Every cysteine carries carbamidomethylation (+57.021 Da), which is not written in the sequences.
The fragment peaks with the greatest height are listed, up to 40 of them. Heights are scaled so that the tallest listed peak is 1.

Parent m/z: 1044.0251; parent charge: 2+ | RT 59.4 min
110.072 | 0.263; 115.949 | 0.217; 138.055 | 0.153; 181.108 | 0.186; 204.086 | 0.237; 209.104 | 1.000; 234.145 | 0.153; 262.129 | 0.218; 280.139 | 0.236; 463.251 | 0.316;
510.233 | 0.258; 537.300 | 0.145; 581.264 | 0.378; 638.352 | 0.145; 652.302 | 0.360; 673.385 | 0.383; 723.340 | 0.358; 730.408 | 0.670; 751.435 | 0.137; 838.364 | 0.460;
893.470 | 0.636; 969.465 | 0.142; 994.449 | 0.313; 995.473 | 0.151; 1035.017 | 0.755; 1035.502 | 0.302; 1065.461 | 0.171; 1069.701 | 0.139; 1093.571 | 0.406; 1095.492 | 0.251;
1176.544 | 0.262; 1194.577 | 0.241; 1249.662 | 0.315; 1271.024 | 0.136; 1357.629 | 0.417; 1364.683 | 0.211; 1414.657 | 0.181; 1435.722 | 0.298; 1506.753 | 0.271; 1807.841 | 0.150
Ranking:
- HAATEAAADGVTVYGPITQSK (high)
Modified residues: none; Chemical formula: C90H143N25O32; Mass error: +1.2 ppm; Backbone bonds with an ion: 14 of 20; From protein: Protein arginine methyltransferase NDUFAF7 (AXG93_1299s1070, A0A176WNR0); Position in protein: 381-401; Taxon: Marchantia polymorpha; Precursor neutral mass: 2086.036 Da; Order not shown by the fragments: H1-A2, T4-E5, G10-V11, P16-I17, T18-Q19, S20-K21
What each peak is:
b2 209.104
prec-H2O^2 1035.017
y7 730.408
y8 893.470
b9 838.364
b14 1357.629
y10 1093.571
y6 673.385
b6 581.264
b7 652.302
b8 723.340
y4 463.251
y12 1249.662
b11 994.449
prec-NH3^2 1035.502
y14 1435.722
y15 1506.753
imm. H 110.072
b13-H2O 1176.544
b5 510.233
b12 1095.492
b13 1194.577
b3 280.139
b3-H2O 262.129
y13 1364.683
a2 181.108
b15 1414.657
y2 234.145

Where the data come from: The biological source of the sample is Marchantia polymorpha. Sample conditions: run type: fraction series; material: thallus with rhizoids; pooled conditions: Tak-1, Tak-2, Mpfer-1, Mpmri-1; extract: strong cation exchange fractionation; fraction: SCX fraction 7. Proteins were digested with trypsin. Spectra from Q Exactive Plus, fragmentation method HCD.